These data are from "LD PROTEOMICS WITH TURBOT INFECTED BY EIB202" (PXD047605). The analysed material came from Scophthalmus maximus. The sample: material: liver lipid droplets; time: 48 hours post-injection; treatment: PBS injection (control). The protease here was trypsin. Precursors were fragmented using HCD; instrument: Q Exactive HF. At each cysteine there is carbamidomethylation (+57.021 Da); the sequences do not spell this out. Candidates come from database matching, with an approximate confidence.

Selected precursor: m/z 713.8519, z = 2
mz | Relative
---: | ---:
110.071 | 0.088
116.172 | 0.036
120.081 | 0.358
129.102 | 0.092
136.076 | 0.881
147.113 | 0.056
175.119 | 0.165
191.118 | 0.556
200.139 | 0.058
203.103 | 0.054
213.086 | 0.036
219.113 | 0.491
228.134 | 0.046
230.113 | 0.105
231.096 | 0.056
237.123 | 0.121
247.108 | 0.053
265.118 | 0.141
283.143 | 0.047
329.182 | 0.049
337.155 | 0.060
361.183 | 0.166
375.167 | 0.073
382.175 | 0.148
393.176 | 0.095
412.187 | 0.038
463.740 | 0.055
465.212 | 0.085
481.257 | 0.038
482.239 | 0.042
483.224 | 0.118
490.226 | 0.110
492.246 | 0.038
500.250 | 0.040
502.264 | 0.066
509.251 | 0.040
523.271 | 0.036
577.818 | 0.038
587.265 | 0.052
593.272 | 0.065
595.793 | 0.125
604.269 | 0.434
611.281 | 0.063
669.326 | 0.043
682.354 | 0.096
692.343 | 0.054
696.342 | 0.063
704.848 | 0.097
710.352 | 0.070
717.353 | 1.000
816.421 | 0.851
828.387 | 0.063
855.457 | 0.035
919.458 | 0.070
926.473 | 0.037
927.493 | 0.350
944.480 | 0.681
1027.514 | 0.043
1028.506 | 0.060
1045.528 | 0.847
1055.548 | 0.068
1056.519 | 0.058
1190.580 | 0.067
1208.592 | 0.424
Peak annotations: y(1) +R at 175.119, y(3) +GE at 361.183, y(4) +E at 490.226, y(5) +N at 604.269, y(6) +L at 717.353, y(7) +V at 816.421, y(8) +Q at 944.480, y(9) +T at 1045.528, y(9)++ at 523.271, y(10) +Y at 1208.592, b(2) +AF at 219.113, b(3) +Y at 382.175, b(4) +T at 483.224, b(5) +Q at 611.281, b(6) +V at 710.352, y(8)-H2O at 926.473, y(8)-H2O++ at 463.740, y(9)-H2O at 1027.514, y(9)-NH3 at 1028.506, y(10)-H2O at 1190.580, y(10)-H2O++ at 595.793, y(11)-H2O++ at 669.326, b(4)-H2O at 465.212, b(5)-H2O at 593.272, b(6)-H2O at 692.343, a(2) at 191.118, a(6) at 682.354, parent-H2O++ at 704.848, int. QV-CO at 200.139, int. QV at 228.134, int. TQ at 230.113, int. YT-CO at 237.123, int. YT-H2O at 247.108, int. YT at 265.118, int. TQV at 329.182, int. YTQ-H2O at 375.167, int. YTQ at 393.176, int. FYT at 412.187, int. YTQV at 492.246, immonium F at 120.081, immonium Y at 136.076
Best match: AFYTQVLNEGER
Confidence in the match: very strong
PTMs: none
Monoisotopic mass: 1425.6888 Da
Precursor error: +0.3 ppm
Explained intensity: 85%
Cleavages seen: 9 of 11